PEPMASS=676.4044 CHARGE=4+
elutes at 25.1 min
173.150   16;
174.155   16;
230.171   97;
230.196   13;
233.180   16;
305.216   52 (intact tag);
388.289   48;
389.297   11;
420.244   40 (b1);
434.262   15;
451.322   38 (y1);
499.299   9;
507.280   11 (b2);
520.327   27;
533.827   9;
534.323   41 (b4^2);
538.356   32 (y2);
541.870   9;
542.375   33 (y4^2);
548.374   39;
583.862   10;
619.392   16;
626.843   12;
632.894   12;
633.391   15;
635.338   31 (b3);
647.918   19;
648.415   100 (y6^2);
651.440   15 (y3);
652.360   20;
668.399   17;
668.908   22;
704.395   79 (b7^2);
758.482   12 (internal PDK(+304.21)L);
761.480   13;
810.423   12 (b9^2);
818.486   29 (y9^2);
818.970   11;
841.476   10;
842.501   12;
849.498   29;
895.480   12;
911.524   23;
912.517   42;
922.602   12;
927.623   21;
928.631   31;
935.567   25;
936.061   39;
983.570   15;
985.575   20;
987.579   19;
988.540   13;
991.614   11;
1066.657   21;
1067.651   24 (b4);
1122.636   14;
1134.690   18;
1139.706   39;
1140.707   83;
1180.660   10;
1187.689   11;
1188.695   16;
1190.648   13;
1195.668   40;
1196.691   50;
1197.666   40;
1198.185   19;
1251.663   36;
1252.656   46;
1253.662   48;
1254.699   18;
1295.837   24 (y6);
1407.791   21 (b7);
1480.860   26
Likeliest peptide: (+304.21)-DSQK(+304.21)PQDPDK(+304.21)LSK(+304.21)
Confidence in the match: confident, 99%
Alternatives: none in contention
Elemental formula: C94[13C]28H204N22[15N]8O36
Bond coverage: 9 of 12
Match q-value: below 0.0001
Stretches of unproven order: P5-D7, P8-D9

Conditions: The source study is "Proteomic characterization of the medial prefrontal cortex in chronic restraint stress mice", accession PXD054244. The sample was taken from Mus musculus. Protein cleavage by trypsin. The measurements were made on Orbitrap Fusion Lumos.